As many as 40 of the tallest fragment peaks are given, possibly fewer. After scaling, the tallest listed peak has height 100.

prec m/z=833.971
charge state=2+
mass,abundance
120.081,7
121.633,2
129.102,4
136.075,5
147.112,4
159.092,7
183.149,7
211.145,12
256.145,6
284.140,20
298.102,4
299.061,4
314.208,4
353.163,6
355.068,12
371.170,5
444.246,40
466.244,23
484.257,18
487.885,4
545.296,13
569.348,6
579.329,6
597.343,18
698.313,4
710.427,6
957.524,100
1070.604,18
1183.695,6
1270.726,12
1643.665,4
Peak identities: 957.524 y9, 444.246 y4, 466.244 b4-H2O, 284.140 int PW, 597.343 b5, 1070.604 y10, 484.257 b4, 545.296 y5, 211.145 b2, 1270.726 y12, 159.092 imm. W, 183.149 a2, 579.329 b5-H2O, 569.348 a5, 353.163 int PWS-H2O, 1183.695 y11, 256.145 int PW-CO, 710.427 b6, 371.170 int PWS, 129.102 y1-H2O, 314.208 int SLL, 147.112 y1
Best hit: LPWSLLPTTITPAEK
ID confidence: secure
Runners-up: none
Explained intensity: 88%; Cleavages seen: 8 of 14; Organism: Trichoplusia ni; Measured neutral mass: 1665.927 Da

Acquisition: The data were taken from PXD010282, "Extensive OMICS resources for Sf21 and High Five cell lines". Species in the dataset: Spodoptera frugiperda and Trichoplusia ni. Recorded for this sample: strain: High Five; material: cells; extract: tryptic peptides, high pH reversed-phase prefractionated; method: MaxQuant Andromeda peak list, HCD FTMS. The protease used was trypsin. Processing: isotope clusters collapsed and converted to charge 1; other peaks left as measured.